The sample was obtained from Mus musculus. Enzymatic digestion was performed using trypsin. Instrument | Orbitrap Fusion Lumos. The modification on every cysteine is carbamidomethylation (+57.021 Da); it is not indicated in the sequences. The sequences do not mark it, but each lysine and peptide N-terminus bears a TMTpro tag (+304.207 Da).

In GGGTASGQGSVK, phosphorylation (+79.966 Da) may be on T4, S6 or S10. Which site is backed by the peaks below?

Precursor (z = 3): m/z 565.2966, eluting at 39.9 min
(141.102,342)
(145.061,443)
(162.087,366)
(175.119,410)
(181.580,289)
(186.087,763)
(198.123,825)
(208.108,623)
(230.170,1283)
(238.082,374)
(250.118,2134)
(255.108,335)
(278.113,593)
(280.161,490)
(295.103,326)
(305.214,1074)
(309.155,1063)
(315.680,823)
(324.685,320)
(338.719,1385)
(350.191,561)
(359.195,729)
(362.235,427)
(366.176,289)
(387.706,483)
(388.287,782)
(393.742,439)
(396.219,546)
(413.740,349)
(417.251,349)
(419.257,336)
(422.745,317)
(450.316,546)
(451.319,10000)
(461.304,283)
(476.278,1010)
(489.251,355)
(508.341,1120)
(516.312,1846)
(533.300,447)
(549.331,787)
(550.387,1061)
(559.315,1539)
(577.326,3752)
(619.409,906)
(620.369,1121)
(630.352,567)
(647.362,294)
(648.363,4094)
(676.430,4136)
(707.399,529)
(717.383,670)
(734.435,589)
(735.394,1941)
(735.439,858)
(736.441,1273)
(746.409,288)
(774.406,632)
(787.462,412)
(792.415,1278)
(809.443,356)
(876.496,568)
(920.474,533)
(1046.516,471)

S10, not S6, is consistent with y_3++ at 359.195, b_6 at 735.394 and b_7 at 792.415. Fits S10, not T4: b_4 at 577.326, b_5 at 648.363 and b_6 at 735.394. S10 is the site: GGGTASGQGS[+79.9663]VK.

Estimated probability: 99%
Marked peaks: 145.061 (internal SG); 186.087 (internal GQ); 305.214 (tag ion); 338.719 (y_4-H3PO4++); 350.191 (y_3-H2O++); 359.195 (y_3++); 362.235 (b_1); 387.706 (y_4++); 419.257 (b_2); 451.319 (y_1); 476.278 (b_3); 549.331 (a_4); 550.387 (y_2); 559.315 (b_4-H2O); 577.326 (b_4); 619.409 (y_3-H3PO4); 620.369 (a_5); 630.352 (b_5-H2O); 648.363 (b_5); 676.430 (y_4-H3PO4); 707.399 (a_6); 717.383 (y_3); 735.394 (b_6); 774.406 (y_4); 792.415 (b_7); 920.474 (b_8); 1046.516 (y_7)